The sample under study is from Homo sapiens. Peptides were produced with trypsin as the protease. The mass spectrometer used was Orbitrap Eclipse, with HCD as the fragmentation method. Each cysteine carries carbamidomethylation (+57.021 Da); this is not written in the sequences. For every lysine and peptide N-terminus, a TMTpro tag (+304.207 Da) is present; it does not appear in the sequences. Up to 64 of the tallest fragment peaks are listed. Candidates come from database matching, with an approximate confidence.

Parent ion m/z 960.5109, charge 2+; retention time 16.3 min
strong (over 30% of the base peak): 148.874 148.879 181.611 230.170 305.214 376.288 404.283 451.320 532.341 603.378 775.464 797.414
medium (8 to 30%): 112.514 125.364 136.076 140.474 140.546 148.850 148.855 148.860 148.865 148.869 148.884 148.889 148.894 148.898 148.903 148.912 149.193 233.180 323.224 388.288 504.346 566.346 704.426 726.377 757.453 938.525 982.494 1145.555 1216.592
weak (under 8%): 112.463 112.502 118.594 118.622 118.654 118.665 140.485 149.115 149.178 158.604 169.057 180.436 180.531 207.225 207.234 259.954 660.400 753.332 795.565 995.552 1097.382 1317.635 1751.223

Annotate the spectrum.
451.32: y1, 566.35: y2, 726.38: y3, 797.41: y4, 982.49: y6, 1145.56: y7, 1216.59: y8, 1317.64: y9, 404.28: b1, 532.34: b2, 603.38: b3, 704.43: b4, 775.46: b5, 938.53: b6, 995.55: b7, 757.45: b5-H2O, 376.29: a1, 504.35: a2, 136.08: Imm-Y, 305.21: whole tag

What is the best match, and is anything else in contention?
VQATAYGQACDK [99%]